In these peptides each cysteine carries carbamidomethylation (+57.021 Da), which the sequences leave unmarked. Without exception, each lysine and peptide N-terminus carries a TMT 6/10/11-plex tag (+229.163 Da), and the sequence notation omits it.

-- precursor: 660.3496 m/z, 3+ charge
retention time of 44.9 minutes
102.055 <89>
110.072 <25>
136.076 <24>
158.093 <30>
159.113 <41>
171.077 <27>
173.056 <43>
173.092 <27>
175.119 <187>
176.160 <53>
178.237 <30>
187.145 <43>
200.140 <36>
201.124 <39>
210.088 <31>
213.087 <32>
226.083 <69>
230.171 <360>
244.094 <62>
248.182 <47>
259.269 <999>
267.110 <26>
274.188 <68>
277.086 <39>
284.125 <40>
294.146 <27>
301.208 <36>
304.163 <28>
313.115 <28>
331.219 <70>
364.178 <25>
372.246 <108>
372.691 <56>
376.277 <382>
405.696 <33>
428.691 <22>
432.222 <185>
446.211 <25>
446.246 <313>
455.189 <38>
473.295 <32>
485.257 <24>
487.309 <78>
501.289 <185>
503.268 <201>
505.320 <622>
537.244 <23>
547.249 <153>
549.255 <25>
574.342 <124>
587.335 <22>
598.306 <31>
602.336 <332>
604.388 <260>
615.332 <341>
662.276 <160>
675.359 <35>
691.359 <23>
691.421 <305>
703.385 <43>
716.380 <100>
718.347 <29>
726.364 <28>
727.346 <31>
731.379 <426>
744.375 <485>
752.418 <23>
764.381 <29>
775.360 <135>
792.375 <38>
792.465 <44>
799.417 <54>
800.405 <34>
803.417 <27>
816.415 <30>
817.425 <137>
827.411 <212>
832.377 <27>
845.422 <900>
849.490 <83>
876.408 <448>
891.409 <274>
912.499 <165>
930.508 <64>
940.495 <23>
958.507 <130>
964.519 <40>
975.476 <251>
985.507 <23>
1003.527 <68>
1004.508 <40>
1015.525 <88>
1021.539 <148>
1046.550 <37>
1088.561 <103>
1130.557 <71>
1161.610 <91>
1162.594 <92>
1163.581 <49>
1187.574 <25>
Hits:
- TDGVENIGDGTSVEK - 99%
Modified residues: only the fixed ones | Formula: C77[13C]8H141N19[15N]2O32 | Theoretical neutral mass: 1978.0261 Da | Error: +0.5 ppm | Cleavages seen: 14 of 14 | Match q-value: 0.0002
Matched peaks: b(6) 845.42; y(2) 505.32; b(5) 731.38; y(1) 376.28; whole tag 230.17; b(4) 602.34; b(2) 446.25; y(4) 691.42; y(3) 604.39; b(6)-18 827.41; b(3) 503.27; y(8) 1021.54; a(6) 817.43; b(7) 958.51; a(4) 574.34; Imm-E 102.06; b(8) 1015.53; y(6) 849.49; y(2)-18 487.31; b(9) 1130.56; b(1) 331.22; int(EN-18) 226.08; y(8)-18 1003.53; a(7) 930.51; int(EN) 244.09; y(5) 792.47; int(DG) 173.06; a(5) 703.39; y(8)-17 1004.51; y(7) 964.52; b(10) 1187.57; b(3)-18 485.26; b(7)-18 940.50
Probable co-eluting peptide: AAENEM[Oxidation]IVTLDDQER/3 at m/z 660.32, with y(1) 175.12; y(2) 304.16; b(2) 372.25; y(3) 432.22; b(3) 501.29; y(4) 547.25; b(4) 615.33; y(5) 662.28; b(5) 744.38; y(6) 775.36; y(7) 876.41; b(6) 891.41; y(8) 975.48; y(9) 1088.56

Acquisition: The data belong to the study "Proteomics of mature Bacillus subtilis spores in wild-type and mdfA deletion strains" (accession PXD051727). Organism of origin: Bacillus subtilis PY79. Sample details: strain: PY79; material: mature spores; extract: high pH reversed-phase peptide fraction; fraction: 1. Proteins were digested with trypsin. Data acquired on Orbitrap Fusion.